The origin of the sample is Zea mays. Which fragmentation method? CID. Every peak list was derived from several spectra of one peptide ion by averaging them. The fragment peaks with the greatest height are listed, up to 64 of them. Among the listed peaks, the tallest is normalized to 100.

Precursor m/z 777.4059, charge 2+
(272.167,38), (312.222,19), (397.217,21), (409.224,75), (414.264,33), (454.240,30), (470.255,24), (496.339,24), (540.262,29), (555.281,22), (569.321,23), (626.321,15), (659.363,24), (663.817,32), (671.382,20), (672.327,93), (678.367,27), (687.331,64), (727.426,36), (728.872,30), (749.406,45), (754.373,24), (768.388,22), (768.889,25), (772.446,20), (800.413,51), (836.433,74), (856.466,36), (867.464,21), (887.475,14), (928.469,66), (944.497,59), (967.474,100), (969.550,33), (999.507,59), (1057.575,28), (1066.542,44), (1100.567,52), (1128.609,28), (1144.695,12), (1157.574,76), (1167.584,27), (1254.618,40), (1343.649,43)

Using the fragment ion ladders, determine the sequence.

The precursor at m/z 777.4059, charge 2+, has a neutral mass of 1552.797 Da.

Reading the y ions from the C-terminus, with water plus a proton (19.018) as the start:
y2 272.167: +253.149 = tentatively P + R, order unknown
y3 409.224: +137.057 = H
y4 540.262: +131.038 = M
y5 687.331: +147.069 = F
y6 800.413: +113.082 = L/I
y7 928.469: +128.056 = Q
y8 999.507: +71.038 = A
y10 1157.574: +158.067 = tentatively A + S, or G + T, order unknown
y11 1343.649: +186.075 = W
Gap from the last y ion to MH+: 210.16 = tentatively L/I + P, order unknown

Here is the b series, read from the N-terminus and starting from a proton (1.007):
b 397.217: +396.210 = a gap, left open
b 454.240: +57.023 = G
b 555.281: +101.041 = T
b 626.321: +71.040 = A
b 754.373: +128.052 = Q
b 867.464: +113.091 = L/I

Putting the steps together: (210.16 Da)WGTAQLFMH(253.149 Da). This is not a full sequence. I and L are not distinguished.

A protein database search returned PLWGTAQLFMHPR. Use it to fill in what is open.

210.16 Da is PL, whose residues add up to 210.137.
253.149 Da is PR, whose residues add up to 253.154.
Calculated mass 1552.797 Da; observed 1552.797 Da.

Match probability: 0.99
Ions assigned: 272.167: y2; 397.217: b3; 409.224: y3; 454.240: b4; 540.262: y4; 555.281: b5; 626.321: b6; 663.817: y11-NH3²⁺; 672.327: y11²⁺; 687.331: y5; 728.872: y12²⁺; 754.373: b7; 768.388: prec-H2O²⁺; 768.889: prec-NH3²⁺; 800.413: y6; 867.464: b8; 928.469: y7; 999.507: y8; 1157.574: y10; 1343.649: y11